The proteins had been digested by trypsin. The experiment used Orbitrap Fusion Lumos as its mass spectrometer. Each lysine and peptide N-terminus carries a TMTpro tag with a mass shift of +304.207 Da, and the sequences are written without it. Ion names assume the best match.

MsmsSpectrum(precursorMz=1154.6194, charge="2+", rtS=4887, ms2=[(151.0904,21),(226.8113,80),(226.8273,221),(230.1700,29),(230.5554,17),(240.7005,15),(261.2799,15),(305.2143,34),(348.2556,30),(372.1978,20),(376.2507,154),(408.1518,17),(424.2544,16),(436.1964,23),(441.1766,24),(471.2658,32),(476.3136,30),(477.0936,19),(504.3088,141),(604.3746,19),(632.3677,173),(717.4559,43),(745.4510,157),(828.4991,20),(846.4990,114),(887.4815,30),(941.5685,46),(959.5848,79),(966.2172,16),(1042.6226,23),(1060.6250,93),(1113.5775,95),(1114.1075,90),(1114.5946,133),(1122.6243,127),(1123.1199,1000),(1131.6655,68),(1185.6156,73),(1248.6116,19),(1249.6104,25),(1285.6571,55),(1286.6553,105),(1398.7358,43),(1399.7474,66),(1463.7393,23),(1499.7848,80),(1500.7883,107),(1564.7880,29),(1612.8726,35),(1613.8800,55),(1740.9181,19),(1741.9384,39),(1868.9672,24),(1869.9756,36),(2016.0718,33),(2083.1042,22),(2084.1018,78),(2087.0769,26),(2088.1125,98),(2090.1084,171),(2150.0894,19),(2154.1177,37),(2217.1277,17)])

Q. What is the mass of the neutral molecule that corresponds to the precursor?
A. M = (m/z − 1.00728) × 2 = 2307.224 Da.

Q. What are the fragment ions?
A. cleaved tag at 305.2143; a1 at 348.2556; y4-CH4SO at 372.1978; b1 at 376.2507; y4 at 436.1964; y5-CH4SO at 471.2658; a2 at 476.3136; b2 at 504.3088; a3 at 604.3746; b3 at 632.3677; a4 at 717.4559; b4 at 745.4510; b5 at 846.4990; b6-H2O at 941.5685; b6 at 959.5848; b7-H2O at 1042.6226; b7 at 1060.6250; prec-CH4SO^2 at 1122.6243; b8 at 1131.6655; y12 at 1248.6116; y12 M+1 at 1249.6104; y13-CH4SO at 1285.6571; y14-CH4SO at 1398.7358; y14-CH4SO M+1 at 1399.7474; y15-CH4SO at 1499.7848; y15-CH4SO M+1 at 1500.7883; y16-CH4SO at 1612.8726; y16-CH4SO M+1 at 1613.8800; y17-CH4SO at 1740.9181

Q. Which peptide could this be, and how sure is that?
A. AQQLTLTAPEMTALVGGM[Oxidation]R
Probability: 0.95

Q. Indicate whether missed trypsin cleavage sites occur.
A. It has none.

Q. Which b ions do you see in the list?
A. b1, b2, b3, b4, b5, b6, b7 and b8.

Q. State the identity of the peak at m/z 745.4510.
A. Identity of m/z 745.4510: b4 - the first 4 residues (AQQL), charge 1+.

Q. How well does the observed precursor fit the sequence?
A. A theoretical m/z of 1154.6198 puts the error at -0.4 ppm.